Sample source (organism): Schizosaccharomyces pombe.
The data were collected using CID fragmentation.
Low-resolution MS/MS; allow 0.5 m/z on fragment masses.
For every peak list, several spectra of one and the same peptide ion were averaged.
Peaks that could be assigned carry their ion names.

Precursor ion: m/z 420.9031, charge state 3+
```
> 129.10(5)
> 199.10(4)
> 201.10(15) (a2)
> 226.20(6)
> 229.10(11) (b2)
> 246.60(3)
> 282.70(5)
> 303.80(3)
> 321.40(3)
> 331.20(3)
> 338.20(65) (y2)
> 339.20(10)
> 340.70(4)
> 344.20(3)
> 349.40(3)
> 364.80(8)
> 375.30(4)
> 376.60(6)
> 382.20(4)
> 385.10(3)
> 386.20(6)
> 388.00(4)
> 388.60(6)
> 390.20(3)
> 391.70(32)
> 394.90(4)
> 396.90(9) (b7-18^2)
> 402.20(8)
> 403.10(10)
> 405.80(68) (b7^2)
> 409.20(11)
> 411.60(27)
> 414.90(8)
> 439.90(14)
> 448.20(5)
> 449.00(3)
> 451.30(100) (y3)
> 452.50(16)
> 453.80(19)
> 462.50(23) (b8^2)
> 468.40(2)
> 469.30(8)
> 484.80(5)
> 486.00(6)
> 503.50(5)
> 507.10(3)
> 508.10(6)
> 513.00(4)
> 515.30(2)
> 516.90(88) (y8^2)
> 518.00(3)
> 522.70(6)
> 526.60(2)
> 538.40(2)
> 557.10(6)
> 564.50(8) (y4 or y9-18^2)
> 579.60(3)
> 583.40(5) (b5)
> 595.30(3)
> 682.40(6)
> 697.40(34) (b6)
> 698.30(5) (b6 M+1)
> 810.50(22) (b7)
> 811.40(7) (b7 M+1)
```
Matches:
* DLKPENLLYR	0.99
Mods: none
Theoretical neutral mass: 1259.6874 Da
Cleavages seen: 5 of 9
Organism: Schizosaccharomyces pombe